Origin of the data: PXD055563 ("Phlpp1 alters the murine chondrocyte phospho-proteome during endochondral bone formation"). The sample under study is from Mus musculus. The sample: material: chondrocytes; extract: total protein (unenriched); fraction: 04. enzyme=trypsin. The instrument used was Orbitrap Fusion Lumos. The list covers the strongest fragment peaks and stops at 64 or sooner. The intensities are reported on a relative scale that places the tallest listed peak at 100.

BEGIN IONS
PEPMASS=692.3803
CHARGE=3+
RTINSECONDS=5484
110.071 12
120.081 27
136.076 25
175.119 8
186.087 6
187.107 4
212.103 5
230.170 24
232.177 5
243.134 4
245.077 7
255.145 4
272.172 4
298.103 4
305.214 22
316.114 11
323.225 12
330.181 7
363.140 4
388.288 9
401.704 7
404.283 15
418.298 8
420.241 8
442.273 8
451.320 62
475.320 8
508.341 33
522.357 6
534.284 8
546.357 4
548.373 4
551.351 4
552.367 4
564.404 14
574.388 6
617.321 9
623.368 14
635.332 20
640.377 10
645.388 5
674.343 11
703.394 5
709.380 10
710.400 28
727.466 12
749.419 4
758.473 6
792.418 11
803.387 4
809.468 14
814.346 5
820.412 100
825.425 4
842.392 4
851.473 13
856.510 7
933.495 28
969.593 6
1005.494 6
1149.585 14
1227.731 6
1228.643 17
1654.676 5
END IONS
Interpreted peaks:
* 451.320 = y1
* 508.341 = y2
* 623.368 = y3
* 710.400 = y4
* 809.468 = y5
* 420.241 = b1
* 534.284 = b2
* 635.332 = b3
* 820.412 = b5
* 933.495 = b6
* 617.321 = b3-H2O
* 674.343 = b4-H2O
* 803.387 = b5-NH3
* 1149.585 = b8-H2O
* 792.418 = a5
* 186.087 = int GQ
* 187.107 = int SV
* 120.081 = immonium F
* 305.214 = cleaved tag
Plausible peptides:
- (tmtpro)-DNTGQIFSVVSN(deam)GK(tmtpro), probability 99%
Mods: a TMTpro tag on the N-terminus, deamidation on N12 and a TMTpro tag on K14; Molecular formula: C78[13C]14H149N19[15N]4O30; Error: -0.1 ppm; Backbone bonds with an ion: 10 of 13; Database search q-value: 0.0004; Source protein: Thrombospondin-1 (Thbs1, P35441); Measured neutral mass: 2074.119 Da; Stretches of unproven order: G4-Q5, F7-V9